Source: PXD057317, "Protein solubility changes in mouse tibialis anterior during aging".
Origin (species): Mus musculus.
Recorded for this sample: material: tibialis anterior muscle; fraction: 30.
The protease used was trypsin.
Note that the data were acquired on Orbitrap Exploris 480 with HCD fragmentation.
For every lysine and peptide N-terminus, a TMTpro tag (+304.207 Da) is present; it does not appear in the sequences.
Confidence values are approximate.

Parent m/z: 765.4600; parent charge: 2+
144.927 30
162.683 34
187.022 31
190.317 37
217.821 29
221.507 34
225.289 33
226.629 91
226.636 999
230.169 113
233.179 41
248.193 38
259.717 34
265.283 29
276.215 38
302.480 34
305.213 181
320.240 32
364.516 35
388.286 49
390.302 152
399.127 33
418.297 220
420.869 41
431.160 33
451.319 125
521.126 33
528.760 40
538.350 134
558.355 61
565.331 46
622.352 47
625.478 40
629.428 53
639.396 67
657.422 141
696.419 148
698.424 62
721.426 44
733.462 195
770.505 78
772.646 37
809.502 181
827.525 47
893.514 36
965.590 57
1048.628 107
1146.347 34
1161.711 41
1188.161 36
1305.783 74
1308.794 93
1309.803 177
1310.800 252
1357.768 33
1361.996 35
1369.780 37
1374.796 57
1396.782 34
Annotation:
y1: 451.319
y2: 538.350
y3: 639.396
y4: 696.419
y5: 809.502
y7: 965.590
b1: 418.297
b2: 565.331
b3: 622.352
b4: 721.426
y8-CH4SO: 1048.628
b3-CH4SO: 558.355
b4-CH4SO: 657.422
b5-CH4SO: 770.505
b6-CH4SO: 827.525
a1: 390.302
parent-CH4SO 2+: 733.462
cleaved tag: 305.213
Likeliest peptide: LM(ox)GVLGTSK
Reliability: 99%
Alternative assignments: -
Modifications: oxidation on M2; Chemical formula: C55[13C]14H122N12[15N]4O19S; Theoretical neutral mass: 1528.9144 Da; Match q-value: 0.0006; Protein match: Phosphorylase b kinase regulatory subunit alpha, skeletal muscle isoform (Phka1, P18826); Position in protein: 501-509; Protein's organism: Mus musculus